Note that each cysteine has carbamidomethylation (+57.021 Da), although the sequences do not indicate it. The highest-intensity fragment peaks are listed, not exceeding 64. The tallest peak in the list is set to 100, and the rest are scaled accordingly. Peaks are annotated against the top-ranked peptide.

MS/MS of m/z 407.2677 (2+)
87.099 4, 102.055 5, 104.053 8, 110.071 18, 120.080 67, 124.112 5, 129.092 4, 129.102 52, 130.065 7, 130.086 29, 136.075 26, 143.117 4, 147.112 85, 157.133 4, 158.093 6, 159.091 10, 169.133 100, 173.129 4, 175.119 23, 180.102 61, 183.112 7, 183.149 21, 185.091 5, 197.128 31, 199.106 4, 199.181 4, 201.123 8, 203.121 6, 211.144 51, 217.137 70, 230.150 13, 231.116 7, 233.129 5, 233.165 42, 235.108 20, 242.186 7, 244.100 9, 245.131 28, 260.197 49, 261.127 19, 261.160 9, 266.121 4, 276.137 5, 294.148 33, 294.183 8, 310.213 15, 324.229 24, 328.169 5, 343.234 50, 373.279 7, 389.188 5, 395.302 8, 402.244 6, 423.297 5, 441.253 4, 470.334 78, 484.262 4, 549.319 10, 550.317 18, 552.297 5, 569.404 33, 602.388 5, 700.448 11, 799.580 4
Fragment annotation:
147.112 y1+ +K
260.197 y2+ +L
373.279 y3+ +L
470.334 y4+ +P
569.404 y5+ +V
700.448 y6+ +M
245.131 b2+ +LM
441.253 b4+ +VP
129.102 y1-H2O+
130.086 y1-NH3+
242.186 y2-H2O+
217.137 a2+
310.213 VPL internal
324.229 PLL internal
328.169 MVP internal
423.297 VPLL internal
104.053 imm(M)
Best candidate: LMVPLLK [good]
Molecular formula: C39H72N8O8S | Share of listed intensity explained: 40% | Bonds covered: 6 of 6 | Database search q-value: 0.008 | Observed mass: 812.521 Da

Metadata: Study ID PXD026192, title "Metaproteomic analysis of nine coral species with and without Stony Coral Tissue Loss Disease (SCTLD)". Sample details: organism: Meandrina meandrites; material: coral nubbin (tissue with skeleton). Protease: trypsin. Run on Orbitrap Fusion Lumos.